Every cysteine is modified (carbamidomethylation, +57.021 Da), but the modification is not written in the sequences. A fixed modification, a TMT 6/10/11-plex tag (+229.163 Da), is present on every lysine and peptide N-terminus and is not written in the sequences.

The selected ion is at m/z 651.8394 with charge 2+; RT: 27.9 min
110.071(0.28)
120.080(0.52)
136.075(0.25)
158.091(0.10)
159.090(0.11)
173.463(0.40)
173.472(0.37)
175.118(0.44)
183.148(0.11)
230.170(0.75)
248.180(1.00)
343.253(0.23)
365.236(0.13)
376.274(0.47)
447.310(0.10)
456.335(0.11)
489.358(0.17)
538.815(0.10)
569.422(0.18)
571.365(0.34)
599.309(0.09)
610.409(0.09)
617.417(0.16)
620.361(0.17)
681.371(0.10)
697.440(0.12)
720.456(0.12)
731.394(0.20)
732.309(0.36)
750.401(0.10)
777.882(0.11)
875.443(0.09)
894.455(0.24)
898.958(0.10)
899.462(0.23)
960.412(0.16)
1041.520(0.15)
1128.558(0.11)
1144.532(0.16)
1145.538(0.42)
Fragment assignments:
mz,ion
175.118,y1 +R
732.309,y5
960.412,y7 +LD
343.253,b1 +L
456.335,b2 +L
571.365,b3 +D
731.394,b4 +C
894.455,b5 +Y
1041.520,b6 +F
1128.558,b7 +S
158.091,y1-NH3
120.080,imm. F
136.075,imm. Y
230.170,intact tag
Hits: {"LLDCYFSR": "99%"}
Mods: only the fixed ones; Elemental formula: C56[13C]4H92N13[15N]O16S; Precursor mass error: +0.1 ppm; From protein: HECT-type E3 ubiquitin transferase (CTHT_0005350, G0RY44); Organism: Chaetomium thermophilum; Neutral mass: 1301.664 Da

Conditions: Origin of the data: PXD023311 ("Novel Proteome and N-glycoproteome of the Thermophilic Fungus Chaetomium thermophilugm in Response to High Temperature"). Organism(s): Thermochaetoides thermophila. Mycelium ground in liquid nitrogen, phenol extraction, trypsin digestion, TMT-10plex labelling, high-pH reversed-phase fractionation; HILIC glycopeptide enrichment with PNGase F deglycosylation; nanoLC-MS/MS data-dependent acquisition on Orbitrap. Experimental condition: strain: CGMCC 3.17990; material: mycelium; medium: CCM medium; time: 3 days growth; temperature: 30, 50 and 55 °C mixed in one TMT set; fraction: 18. Protein digestion was performed with trypsin. Fragmentation: HCD; instrument: Q Exactive Plus.